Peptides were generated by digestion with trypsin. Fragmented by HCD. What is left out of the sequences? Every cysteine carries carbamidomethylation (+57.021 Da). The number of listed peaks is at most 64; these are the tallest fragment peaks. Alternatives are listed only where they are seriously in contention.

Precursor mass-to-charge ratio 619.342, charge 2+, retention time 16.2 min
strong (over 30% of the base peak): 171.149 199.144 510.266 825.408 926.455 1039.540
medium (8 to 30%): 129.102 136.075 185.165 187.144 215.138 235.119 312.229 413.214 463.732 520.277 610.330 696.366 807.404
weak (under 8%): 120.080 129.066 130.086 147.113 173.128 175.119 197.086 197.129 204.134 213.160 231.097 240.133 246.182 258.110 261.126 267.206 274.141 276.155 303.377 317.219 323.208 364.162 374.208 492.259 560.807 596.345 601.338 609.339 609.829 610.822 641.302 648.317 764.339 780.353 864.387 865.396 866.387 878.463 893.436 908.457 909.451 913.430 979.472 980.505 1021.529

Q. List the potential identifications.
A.
1) VVITESVPHEK 99%

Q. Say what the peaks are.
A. y4 at 510.266 | b2 at 199.144 | y8 at 926.455 | a2 at 171.149 | y9 at 1039.540 | y7 at 825.408 | y6 at 696.366 | y1-18 at 129.102 | internal IT at 215.138 | internal IT-28 at 187.144 | internal PH at 235.119 | y8^2 at 463.732 | y9^2 at 520.277 | b3 at 312.229 | y3 at 413.214 | y7-18 at 807.404 | internal VI-28 at 185.165 | y5 at 609.339 | y4-18 at 492.259 | y1 at 147.113 | internal PHE at 364.162 | y2 at 276.155 | y1-17 at 130.086 | internal VI at 213.160 | internal VP at 197.129 | internal TE at 231.097 | y9-18 at 1021.529 | y10-18^2 at 560.807

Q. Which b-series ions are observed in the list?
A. b2 and b3.

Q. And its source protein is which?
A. Alpha-adducin (Add1, A0A2B4SGI5), residues 482 to 492.